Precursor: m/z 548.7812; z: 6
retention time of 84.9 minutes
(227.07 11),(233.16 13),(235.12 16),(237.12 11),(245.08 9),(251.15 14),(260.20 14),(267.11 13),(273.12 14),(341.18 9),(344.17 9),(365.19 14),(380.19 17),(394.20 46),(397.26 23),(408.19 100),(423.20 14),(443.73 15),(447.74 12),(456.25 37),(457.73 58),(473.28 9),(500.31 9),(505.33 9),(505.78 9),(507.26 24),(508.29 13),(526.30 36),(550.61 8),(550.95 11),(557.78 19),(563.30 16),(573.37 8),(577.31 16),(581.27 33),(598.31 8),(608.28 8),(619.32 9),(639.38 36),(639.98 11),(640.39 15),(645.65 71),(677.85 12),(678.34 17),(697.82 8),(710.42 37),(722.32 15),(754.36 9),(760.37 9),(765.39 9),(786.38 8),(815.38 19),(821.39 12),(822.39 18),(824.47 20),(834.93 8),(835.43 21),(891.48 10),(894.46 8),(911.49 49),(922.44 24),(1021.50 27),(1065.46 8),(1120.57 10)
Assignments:
260.20 y2 +LK
397.26 y3 +H
526.30 y4 +E
639.38 y5 +I
710.42 y6 +A
824.47 y7 +N
911.49 y8 +S
456.25 y8++
505.78 y9++ +V
563.30 y10++ +D
365.19 b4
581.27 b6 +SE
815.38 b8 +PH
408.19 b8++
457.73 b9++ +V
507.26 b10++ +V
557.78 b11++ +T
550.61 b16+++
645.65 b19+++ +LGD
508.29 y4-H2O
894.46 y8-NH3
447.74 y8-NH3++
598.31 b12-H2O++
227.07 int ED-H2O
235.12 int PH
245.08 int ED
251.15 int HL
267.11 int EH
273.12 int SNA
380.19 int IEH
423.20 int HLGD
550.95 b16+++ iso1
Putative peptide: GAVHSEPHVVTVNGQHLGDVEDVSNAIEHLK
Estimated confidence: 0.99
Monoisotopic mass: 3286.6331 Da | Explained intensity: 65% | Cleavages seen: 17 of 30 | Species: Nematostella vectensis | Neutral mass: 3286.644 Da | Stretches of unproven order: G1-H4, S5-E6, P7-H8, V12-H16, L17-D19, V20-E21, L30-K31

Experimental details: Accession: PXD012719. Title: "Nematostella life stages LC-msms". Organism(s): Nematostella vectensis. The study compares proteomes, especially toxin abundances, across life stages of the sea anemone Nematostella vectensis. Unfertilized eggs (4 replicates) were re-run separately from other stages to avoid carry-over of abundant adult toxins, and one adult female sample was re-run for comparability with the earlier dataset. The peptides result from digestion with trypsin. Setup: Q Exactive, HCD.